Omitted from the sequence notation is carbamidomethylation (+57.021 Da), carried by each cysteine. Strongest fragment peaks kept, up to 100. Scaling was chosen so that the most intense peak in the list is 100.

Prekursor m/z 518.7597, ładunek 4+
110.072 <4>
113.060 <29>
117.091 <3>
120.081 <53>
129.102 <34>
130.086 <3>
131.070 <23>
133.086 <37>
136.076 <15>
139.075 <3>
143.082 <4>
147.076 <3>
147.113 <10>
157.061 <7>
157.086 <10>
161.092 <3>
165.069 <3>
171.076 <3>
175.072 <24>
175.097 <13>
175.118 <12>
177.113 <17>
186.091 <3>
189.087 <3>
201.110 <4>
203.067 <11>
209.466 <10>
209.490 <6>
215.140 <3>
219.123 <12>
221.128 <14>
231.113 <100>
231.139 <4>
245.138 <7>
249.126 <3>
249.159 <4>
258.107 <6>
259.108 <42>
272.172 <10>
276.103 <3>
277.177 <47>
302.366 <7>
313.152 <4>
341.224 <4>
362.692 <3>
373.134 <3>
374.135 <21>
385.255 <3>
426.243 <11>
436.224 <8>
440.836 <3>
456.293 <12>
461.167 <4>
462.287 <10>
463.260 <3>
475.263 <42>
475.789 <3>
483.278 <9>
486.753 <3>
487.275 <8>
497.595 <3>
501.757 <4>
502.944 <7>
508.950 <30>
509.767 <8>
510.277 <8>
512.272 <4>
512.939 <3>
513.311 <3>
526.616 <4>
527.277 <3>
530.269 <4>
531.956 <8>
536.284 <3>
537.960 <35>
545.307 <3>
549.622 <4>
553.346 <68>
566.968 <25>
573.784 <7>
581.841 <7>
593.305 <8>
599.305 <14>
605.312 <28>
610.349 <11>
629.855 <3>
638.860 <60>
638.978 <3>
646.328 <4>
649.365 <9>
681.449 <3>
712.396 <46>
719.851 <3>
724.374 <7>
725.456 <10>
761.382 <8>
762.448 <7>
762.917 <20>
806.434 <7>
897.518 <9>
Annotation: y1 175.118, y2 272.172, y3 385.255, y4 456.293, y5 553.346, y5^2 277.177, y6^2 341.224, y8 897.518, y9^2 513.311, y10^2 581.841, y11^2 610.349, y12^2 638.860, y12^3 426.243, y13^2 712.396, y13^3 475.263, y14^2 762.917, y14^3 508.950, y15^2 806.434, y15^3 537.960, y16^3 566.968, y17^3 605.312, b2 259.108, b3 374.135, b4 461.167, y12-H2O^2 629.855, a2 231.113, internal-SS-CO 147.076, internal-SS-H2O 157.061, internal-ST-CO 161.092, internal-ST-H2O 171.076, internal-SS 175.072, internal-ST 189.087, internal-DS 203.067, internal-TF-CO 221.128, internal-TF 249.126, imm(H) 110.072, imm(F) 120.081
Peptide: [-17.0265]-QFDSSTFGGHKSEKPALPR (0.99)
Modifications: cyclisation to pyroglutamate on the N-terminus
Formula: C92H138N26O29
Monoisotopic mass: 2071.0123 Da
Precursor mass error: -1.3 ppm
Explained intensity: 62%
Organism: Homo sapiens
Measured neutral mass: 2071.010 Da
Order not shown by the fragments: Q1-F2, S12-E13

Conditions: The sample was prepared from Homo sapiens. Protease: trypsin. Fragmentation used: HCD.